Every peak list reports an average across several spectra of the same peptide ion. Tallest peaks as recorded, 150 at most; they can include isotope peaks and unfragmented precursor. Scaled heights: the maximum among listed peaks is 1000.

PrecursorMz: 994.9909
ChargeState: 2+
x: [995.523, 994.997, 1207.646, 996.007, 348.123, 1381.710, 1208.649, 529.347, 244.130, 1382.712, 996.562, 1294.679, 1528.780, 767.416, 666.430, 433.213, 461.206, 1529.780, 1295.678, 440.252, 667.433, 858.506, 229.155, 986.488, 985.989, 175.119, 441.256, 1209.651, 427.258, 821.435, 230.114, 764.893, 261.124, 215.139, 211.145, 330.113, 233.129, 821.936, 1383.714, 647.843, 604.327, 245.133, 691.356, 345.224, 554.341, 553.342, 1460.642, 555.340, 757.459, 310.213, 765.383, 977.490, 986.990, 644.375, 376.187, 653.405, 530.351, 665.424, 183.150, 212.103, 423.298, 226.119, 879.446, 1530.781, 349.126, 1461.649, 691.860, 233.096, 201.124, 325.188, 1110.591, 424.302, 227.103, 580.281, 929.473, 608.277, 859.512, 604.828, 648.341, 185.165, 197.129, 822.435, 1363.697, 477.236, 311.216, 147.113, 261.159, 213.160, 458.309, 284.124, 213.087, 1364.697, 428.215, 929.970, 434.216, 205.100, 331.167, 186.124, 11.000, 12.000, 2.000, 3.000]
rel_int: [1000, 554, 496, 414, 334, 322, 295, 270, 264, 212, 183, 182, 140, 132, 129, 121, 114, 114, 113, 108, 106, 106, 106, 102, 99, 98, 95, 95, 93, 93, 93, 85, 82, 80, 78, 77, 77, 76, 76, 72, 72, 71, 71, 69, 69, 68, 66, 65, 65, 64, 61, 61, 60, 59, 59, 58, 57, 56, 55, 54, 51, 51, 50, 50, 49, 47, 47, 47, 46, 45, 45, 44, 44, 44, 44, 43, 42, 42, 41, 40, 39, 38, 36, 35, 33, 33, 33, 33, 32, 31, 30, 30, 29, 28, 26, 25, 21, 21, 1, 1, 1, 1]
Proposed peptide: MTDLFSSPDHTLDALGLR
Assignment confidence: 99%
Other possibilities: none
PTMs: none
Molecular formula: C86H137N23O29S
Calculated mass: 1987.9673 Da
Share of listed intensity explained: 58%
Bond coverage: 15 of 17
Protein match: Sulfur carrier protein TusA (tusA, P0A890)
Location: 1-18
Taxon: Escherichia coli
Order taken from the database: D9-H10, G16-L17
Annotated peaks: 175.119 (y1) | 345.224 (y3) | 458.309 (y4) | 529.347 (y5) | 644.375 (y6) | 757.459 (y7) | 858.506 (y8) | 1110.591 (y10) | 1207.646 (y11) | 604.327 (y11++) | 1294.679 (y12) | 647.843 (y12++) | 1381.710 (y13) | 691.356 (y13++) | 1528.780 (y14) | 764.893 (y14++) | 821.435 (y15++) | 929.473 (y17++) | 233.096 (b2) | 348.123 (b3) | 461.206 (b4) | 608.277 (b5) | 1460.642 (b13) | 1363.697 (y13-H2O) | 330.113 (b3-H2O) | 205.100 (a2) | 433.213 (a4) | 580.281 (a5) | 985.989 (prec-H2O++) | 994.997 (prec++) | 197.129 (TL-H2O internal) | 213.087 (PD internal) | 215.139 (TL internal) | 261.159 (LF internal) | 376.187 (DLF internal) | 477.236 (TDLF internal) | 349.126 (b3 iso1) | 434.216 (a4 iso1) | 530.351 (y5 iso1) | 604.828 (y11++ iso1) | 648.341 (y12++ iso1) | 691.860 (y13++ iso1) | 765.383 (y14++ iso1) | 821.936 (y15++ iso1) | 822.435 (y15++ iso2) | 859.512 (y8 iso1) | 929.970 (y17++ iso1) | 986.488 (prec-H2O++ iso1) | 986.990 (prec-H2O++ iso2) | 1208.649 (y11 iso1) | 1209.651 (y11 iso2) | 1295.678 (y12 iso1) | 1364.697 (y13-H2O iso1) | 1382.712 (y13 iso1) | 1383.714 (y13 iso2) | 1461.649 (b13 iso1) | 1529.780 (y14 iso1) | 1530.781 (y14 iso2)

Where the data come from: The biological source of the sample is Escherichia coli. Fragmentation mode: HCD.